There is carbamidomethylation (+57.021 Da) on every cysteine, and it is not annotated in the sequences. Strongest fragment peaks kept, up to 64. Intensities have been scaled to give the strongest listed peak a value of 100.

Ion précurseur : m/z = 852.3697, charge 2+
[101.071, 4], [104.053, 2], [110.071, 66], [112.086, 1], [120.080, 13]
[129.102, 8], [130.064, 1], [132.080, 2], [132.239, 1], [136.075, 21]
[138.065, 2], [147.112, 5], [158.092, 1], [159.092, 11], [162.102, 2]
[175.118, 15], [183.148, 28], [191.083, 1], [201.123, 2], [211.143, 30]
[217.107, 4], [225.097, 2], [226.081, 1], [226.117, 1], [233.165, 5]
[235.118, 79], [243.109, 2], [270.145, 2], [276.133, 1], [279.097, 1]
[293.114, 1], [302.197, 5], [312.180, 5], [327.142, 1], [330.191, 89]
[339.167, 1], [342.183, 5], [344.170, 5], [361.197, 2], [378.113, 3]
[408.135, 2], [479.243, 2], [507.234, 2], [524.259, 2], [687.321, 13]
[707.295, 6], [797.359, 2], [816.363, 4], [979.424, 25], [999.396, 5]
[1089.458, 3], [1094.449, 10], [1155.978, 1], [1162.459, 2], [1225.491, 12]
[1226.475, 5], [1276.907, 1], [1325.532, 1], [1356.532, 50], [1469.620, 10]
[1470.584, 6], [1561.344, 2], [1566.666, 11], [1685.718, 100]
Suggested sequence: HPLMMDYEYYWR, firm, 99%
Mods: none
Chemical formula: C80H106N18O20S2
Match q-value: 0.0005
Protein match: Alpha-1,2-mannosyltransferase (DASC09_046220, A0AAV5QSB1)
Protein positions: 229-240
Order not fixed by the main ion series: none
Labelled peaks:
m/z 104.05: M immonium
m/z 110.07: H immonium
m/z 112.09: R-NH3 immonium
m/z 136.08: Y immonium
m/z 158.09: y1-NH3+
m/z 159.09: W immonium
m/z 175.12: y1+
m/z 183.15: int PL-CO
m/z 211.14: int PL
m/z 217.11: b2-H2O+
m/z 235.12: b2+
m/z 279.10: int DY
m/z 293.11: int YE
m/z 330.19: b3-H2O+
m/z 342.18: int PLM
m/z 344.17: y2-NH3+
m/z 361.20: y2+
m/z 378.11: int MMD
m/z 408.14: int DYE
m/z 479.24: b4+
m/z 507.23: y3-NH3+
m/z 524.26: y3+
m/z 687.32: y4+
m/z 707.30: b6-H2O+
m/z 816.36: y5+
m/z 979.42: y6+
m/z 999.40: b8-H2O+
m/z 1094.45: y7+
m/z 1162.46: b9-H2O+
m/z 1225.49: y8+
m/z 1325.53: b10-H2O+
m/z 1356.53: y9+
m/z 1469.62: y10+
m/z 1566.67: y11+

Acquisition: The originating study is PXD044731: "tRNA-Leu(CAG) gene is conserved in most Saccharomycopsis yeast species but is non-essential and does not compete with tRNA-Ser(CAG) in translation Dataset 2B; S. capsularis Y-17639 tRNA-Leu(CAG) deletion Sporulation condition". Sample: Saccharomycopsis capsularis. Experimental condition: strain: NRRL Y-17639; genotype: tRNA-Leu(CAG) deletion; material: cells; treatment: sporulation condition; medium: YM agar; time: 24 days at 25 °C. Digest: trypsin. Mass spectrometer used: Q Exactive. Fragments with a clear isotope pattern were recalculated as singly charged ions.